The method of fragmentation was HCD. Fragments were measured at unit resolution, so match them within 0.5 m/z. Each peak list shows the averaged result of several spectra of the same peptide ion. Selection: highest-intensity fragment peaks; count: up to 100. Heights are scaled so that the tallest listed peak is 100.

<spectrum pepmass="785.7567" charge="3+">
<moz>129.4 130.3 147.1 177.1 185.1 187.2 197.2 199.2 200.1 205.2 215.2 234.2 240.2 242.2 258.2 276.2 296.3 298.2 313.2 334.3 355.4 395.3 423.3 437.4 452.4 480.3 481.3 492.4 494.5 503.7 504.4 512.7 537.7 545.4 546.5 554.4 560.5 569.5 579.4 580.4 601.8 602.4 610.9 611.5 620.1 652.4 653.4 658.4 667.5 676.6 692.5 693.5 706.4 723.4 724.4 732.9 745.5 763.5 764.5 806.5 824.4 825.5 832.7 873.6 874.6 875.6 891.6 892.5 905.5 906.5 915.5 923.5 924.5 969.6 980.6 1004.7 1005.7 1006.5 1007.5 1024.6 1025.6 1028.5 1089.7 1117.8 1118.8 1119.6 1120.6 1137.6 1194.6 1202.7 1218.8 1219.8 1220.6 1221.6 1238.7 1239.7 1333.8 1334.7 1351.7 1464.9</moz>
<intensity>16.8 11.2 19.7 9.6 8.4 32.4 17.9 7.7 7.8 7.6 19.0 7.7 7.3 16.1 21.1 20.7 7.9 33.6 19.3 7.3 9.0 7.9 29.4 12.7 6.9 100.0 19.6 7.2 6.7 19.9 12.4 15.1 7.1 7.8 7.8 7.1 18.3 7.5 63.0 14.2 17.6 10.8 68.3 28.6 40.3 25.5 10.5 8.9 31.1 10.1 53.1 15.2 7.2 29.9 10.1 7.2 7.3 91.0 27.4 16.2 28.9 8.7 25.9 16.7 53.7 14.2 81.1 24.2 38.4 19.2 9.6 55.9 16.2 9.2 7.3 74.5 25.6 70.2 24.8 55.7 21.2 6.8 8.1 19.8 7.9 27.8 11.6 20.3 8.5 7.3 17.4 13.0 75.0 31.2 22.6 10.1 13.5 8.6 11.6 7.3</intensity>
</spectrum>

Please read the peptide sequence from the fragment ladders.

For the precursor at m/z 785.7567 in charge state 3+, the neutral mass is 2354.248 Da.

With water plus a proton (19.018) as the starting point, the y ladder from the C-terminus reads:
y1 147.1: +128.1 = K/Q
y2 276.2: +129.1 = E
y3 423.3: +147.1 = F
y4 480.3: +57.0 = G
y5 579.4: +99.1 = V
y6 692.5: +113.1 = L/I
y7 763.5: +71.0 = A
y8 891.6: +128.1 = K/Q
y9 1004.7: +113.1 = L/I
y10 1117.8: +113.1 = L/I
y11 1218.8: +101.0 = T
From: last y ion; to: whole peptide (MH+); difference: 1136.5 = unidentified residues

b ladder from the N-terminus, baseline proton = 1.007:
b(n) 652.4: +651.4 = unidentified residues
b(n) 723.4: +71.0 = A
b(n) 824.4: +101.0 = T
b(n) 923.5: +99.1 = V
b(n) 1024.6: +101.1 = T
b(n) 1137.6: +113.0 = L/I
b(n) 1238.7: +101.1 = T
b(n) 1351.7: +113.0 = L/I
b(n) 1464.9: +113.2 = L/I

Putting the steps together: (651.4 Da)ATVTLTLL(K/Q)ALVGFE(K/Q). This is not a full sequence. Mass does not tell L from I, so L stands for either.

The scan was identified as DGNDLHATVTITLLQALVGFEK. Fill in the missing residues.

651.4: DGNDLH, 651.261 by calculation
Calculated mass 2354.248 Da; observed 2354.248 Da.

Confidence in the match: near certain
Fragment matches:
y_1	147.1
y_2-H2O or b_5^2	258.2
y_2	276.2
y_3	423.3
y_4	480.3
y_4 13C	481.3
b_11-H2O^2	560.5
b_11^2	569.5
y_5	579.4
y_5 13C	580.4
b_12-H2O^2	610.9
b_12^2	620.1
b_6	652.4
b_6 13C	653.4
b_13-H2O^2	667.5
b_13^2	676.6
y_6	692.5
y_6 13C	693.5
b_7-NH3	706.4
b_7	723.4
b_7 13C	724.4
b_14^2	732.9
y_7-H2O	745.5
y_7	763.5
y_7 13C	764.5
b_8-H2O	806.5
b_8	824.4
b_8 13C	825.5
b_16^2	832.7
y_8-H2O	873.6
y_8-NH3	874.6
y_8-NH3 13C	875.6
y_8	891.6
y_8 13C	892.5
b_9-H2O	905.5
b_9-H2O 13C	906.5
b_9	923.5
b_9 13C	924.5
y_9	1004.7
y_9 13C	1005.7
b_10-H2O	1006.5
b_10	1024.6
b_10 13C	1025.6
y_10	1117.8
y_10 13C	1118.8
b_11-H2O	1119.6
b_11-H2O 13C	1120.6
b_11	1137.6
y_11	1218.8
y_11 13C	1219.8
b_12-H2O	1220.6
b_12-H2O 13C	1221.6
b_12	1238.7
b_12 13C	1239.7
b_13-H2O	1333.8
b_13-H2O 13C	1334.7
b_13	1351.7
b_14	1464.9